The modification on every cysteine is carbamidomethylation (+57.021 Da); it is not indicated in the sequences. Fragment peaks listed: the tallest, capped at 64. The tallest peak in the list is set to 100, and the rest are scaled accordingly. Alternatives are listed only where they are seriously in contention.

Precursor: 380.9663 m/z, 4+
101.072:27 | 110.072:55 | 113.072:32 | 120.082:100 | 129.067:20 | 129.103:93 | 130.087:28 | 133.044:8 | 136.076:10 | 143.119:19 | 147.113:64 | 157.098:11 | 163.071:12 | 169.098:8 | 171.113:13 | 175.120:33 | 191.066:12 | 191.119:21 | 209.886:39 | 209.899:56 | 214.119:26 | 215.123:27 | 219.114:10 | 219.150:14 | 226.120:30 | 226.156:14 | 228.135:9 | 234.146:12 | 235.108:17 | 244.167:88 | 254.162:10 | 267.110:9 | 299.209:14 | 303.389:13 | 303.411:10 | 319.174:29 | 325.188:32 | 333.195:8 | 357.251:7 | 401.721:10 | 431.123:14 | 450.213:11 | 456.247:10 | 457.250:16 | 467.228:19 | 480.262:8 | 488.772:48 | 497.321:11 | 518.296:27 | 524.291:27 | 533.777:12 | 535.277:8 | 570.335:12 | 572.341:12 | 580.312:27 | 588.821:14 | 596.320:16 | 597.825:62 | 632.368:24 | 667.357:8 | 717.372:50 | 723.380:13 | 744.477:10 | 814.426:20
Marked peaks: 110.07 = imm. H, 120.08 = imm. F, 129.10 = y(1)-H2O, 130.09 = y(1)-NH3, 143.12 = a(2), 147.11 = y(1), 171.11 = b(2), 191.12 = y(3)++, 214.12 = int(GGV), 228.14 = b(3), 480.26 = y(9)-NH3++, 488.77 = y(9)++, 524.29 = y(10)++, 588.82 = y(11)-H2O++, 596.32 = int(PRPSTG), 597.83 = y(11)++, 667.36 = y(13)-NH3++, 723.38 = y(7)
Proposed sequence: LGGVFAPRPSTGPHK [98%]
Monoisotopic mass: 1519.8259 Da
Error: +6.7 ppm
Bond coverage: 8 of 14
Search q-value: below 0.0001
Taxon: Drosophila melanogaster
Order taken from the database: L1-G2, P7-R8, P9-G12, P13-H14

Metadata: The biological material was derived from Drosophila melanogaster. Larvae grown on holidic food with light or isotope-labelled serine; total larval proteins reduced, alkylated, trypsin-digested, desalted on C18; LC-MS/MS on Q Exactive HF. Digestion: trypsin. Fragmentation was carried out by HCD.